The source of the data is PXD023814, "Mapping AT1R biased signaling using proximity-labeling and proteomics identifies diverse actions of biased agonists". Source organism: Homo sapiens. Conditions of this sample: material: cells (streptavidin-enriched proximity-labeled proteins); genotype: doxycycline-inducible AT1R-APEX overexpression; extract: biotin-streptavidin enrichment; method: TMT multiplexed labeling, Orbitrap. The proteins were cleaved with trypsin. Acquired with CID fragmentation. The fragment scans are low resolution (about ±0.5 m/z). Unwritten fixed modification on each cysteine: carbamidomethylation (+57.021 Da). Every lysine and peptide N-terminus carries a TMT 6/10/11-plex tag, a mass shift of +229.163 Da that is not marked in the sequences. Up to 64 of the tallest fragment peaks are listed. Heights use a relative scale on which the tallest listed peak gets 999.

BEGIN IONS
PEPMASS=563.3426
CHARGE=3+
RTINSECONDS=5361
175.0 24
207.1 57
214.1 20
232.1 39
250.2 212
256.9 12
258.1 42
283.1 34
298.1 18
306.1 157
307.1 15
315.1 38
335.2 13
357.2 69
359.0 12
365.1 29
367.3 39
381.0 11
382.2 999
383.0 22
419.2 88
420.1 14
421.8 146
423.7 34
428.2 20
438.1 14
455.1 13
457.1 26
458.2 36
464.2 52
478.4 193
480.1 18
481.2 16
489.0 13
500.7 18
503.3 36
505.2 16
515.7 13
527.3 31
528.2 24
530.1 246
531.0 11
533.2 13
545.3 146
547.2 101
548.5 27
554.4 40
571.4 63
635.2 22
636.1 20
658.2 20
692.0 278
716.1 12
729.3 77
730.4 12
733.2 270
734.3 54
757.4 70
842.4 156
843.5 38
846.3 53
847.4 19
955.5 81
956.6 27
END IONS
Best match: TLTLALIWQLMR, probability 99%
PTMs: only the fixed ones | Error: +0.1 ppm | Bonds covered: 8 of 11 | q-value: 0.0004 | Source protein: Plastin-2 (LCP1, P13796) | Protein positions: 489-500 | Taxon: Homo sapiens | Precursor neutral mass: 1687.006 Da | Order taken from the database: T1-T3, L4-A5
Peak identities: 175.0 -> y(1) | 306.1 -> y(2) | 419.2 -> y(3) | 547.2 -> y(4) | 733.2 -> y(5) | 367.3 -> y(5)^2 | 846.3 -> y(6) | 423.7 -> y(6)^2 | 545.3 -> b(3) | 729.3 -> b(5) | 842.4 -> b(6) | 421.8 -> b(6)^2 | 955.5 -> b(7) | 478.4 -> b(7)^2 | 571.4 -> b(8)^2 | 692.0 -> b(10)^2 | 757.4 -> b(11)^2 | 530.1 -> y(4)-NH3 | 527.3 -> b(3)-H2O | 420.1 -> y(3) isotope | 531.0 -> y(4)-NH3 isotope | 730.4 -> b(5) isotope | 734.3 -> y(5) isotope | 843.5 -> b(6) isotope | 847.4 -> y(6) isotope | 956.6 -> b(7) isotope